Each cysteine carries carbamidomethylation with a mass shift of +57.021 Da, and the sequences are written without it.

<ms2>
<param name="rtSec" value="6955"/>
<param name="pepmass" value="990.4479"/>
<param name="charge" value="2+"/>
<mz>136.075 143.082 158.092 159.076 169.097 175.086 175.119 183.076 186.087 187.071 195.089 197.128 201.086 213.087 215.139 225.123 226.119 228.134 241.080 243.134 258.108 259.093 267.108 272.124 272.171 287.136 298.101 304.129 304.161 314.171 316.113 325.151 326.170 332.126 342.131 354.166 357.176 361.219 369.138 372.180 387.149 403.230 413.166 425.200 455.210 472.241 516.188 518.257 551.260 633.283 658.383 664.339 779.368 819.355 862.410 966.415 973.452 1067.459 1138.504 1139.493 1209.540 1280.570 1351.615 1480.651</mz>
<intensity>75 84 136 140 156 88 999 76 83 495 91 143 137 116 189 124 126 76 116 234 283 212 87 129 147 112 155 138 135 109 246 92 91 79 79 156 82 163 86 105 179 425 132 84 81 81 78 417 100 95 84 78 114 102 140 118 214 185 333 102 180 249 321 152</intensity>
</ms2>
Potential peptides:
* AGEELEAAAATFGEDDVER (very strong, 99%)
Formula: C82H126N22O35
Bonds covered: 15 of 18
Organism: Chlamydomonas reinhardtii
Precursor neutral mass: 1978.881 Da
Residues whose order the peaks leave open: A1-E3, G13-E14
Explained peaks: 143.082 is int. AA, 158.092 is y1-17, 159.076 is int. GE-28, 175.119 is y1, 183.076 is int. EA-18, 187.071 is int. GE, 201.086 is int. EA, 215.139 is int. EL-28, 225.123 is int. EL-18, 241.080 is int. EE-18, 243.134 is int. EL, 258.108 is b3, 259.093 is int. EE, 272.124 is int. EAA, 287.136 is y2-17, 298.101 is int. GEE-18, 304.161 is y2, 314.171 is int. LEA, 316.113 is int. GEE, 369.138 is b4-18, 387.149 is b4, 403.230 is y3, 518.257 is y4, 633.283 is y5, 819.355 is y7, 966.415 is y8, 1067.459 is y9, 1138.504 is y10, 1209.540 is y11, 1280.570 is y12, 1351.615 is y13, 1480.651 is y14

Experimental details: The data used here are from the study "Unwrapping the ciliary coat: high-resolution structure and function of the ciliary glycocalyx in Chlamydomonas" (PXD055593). Sample origin: Chlamydomonas reinhardtii. Conditions of this sample: strain: M32; genotype: wild type; material: isolated cilia. Digestion: trypsin. Which instrument and fragmentation? Q Exactive HF and HCD.